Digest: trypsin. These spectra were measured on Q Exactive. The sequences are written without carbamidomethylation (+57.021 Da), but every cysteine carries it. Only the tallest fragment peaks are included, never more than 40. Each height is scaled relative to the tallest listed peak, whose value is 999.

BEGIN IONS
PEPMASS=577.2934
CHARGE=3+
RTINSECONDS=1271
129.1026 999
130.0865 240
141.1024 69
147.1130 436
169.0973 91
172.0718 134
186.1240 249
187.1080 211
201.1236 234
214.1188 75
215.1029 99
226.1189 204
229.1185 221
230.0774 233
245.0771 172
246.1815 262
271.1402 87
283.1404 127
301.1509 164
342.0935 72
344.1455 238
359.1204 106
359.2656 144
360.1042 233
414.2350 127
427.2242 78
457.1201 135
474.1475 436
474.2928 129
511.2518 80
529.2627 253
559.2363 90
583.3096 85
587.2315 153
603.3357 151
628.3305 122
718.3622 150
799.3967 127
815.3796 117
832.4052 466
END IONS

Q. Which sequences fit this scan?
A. GKDLDVNGVNDEDLVK (0.99)

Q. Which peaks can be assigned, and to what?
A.
147.1130  y(1)
246.1815  y(2)
359.2656  y(3)
474.2928  y(4)
603.3357  y(5)
718.3622  y(6)
832.4052  y(7)
186.1240  b(2)
301.1509  b(3)
414.2350  b(4)
529.2627  b(5)
628.3305  b(6)
799.3967  b(8)
129.1026  y(1)-H2O
130.0865  y(1)-NH3
815.3796  y(7)-NH3
169.0973  b(2)-NH3
283.1404  b(3)-H2O
511.2518  b(5)-H2O
172.0718  NG internal
187.1080  DV-CO internal
201.1236  DL-CO internal
214.1188  VN internal
215.1029  DV internal
229.1185  DL internal
230.0774  ND internal
245.0771  DE internal
271.1402  VNG internal
342.0935  DED-H2O internal
344.1455  DLD internal
359.1204  NDE internal
360.1042  DED internal
474.1475  NDED internal

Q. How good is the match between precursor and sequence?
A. Error +3.1 ppm vs. calculated m/z 577.2916.

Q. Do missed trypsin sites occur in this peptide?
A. missed=1; after K2.